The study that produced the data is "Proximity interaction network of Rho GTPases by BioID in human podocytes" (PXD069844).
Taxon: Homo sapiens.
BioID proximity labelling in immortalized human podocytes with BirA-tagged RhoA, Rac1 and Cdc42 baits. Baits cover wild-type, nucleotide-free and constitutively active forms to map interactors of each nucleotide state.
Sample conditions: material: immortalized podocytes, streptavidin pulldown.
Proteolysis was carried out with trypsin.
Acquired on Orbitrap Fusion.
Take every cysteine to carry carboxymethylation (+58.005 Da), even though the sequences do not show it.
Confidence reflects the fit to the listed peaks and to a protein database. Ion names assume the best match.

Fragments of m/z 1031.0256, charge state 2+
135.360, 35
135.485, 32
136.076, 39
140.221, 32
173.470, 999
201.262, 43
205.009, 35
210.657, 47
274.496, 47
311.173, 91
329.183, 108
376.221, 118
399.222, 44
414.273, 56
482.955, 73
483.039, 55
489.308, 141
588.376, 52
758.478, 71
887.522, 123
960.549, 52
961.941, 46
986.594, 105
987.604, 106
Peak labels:
ion	m/z
b4-H2O	311.173
b4	329.183
y3	376.221
y4	489.308
y5	588.376
y7	758.478
y8	887.522
y9	986.594
y9 13C	987.604
Top hit: LGGTIDDCELVEGLVLTQK 0.90
Mods: only the fixed ones
Formula: C88H149N21O33S
Calculated monoisotopic mass: 2060.0347 Da
Precursor error: +0.9 ppm
Share of listed intensity explained: 36%
Bond coverage: 7 of 18
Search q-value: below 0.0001
Organism: Homo sapiens
Order not fixed by the main ion series: L1-T4, I5-L10, G13-L14, T17-K19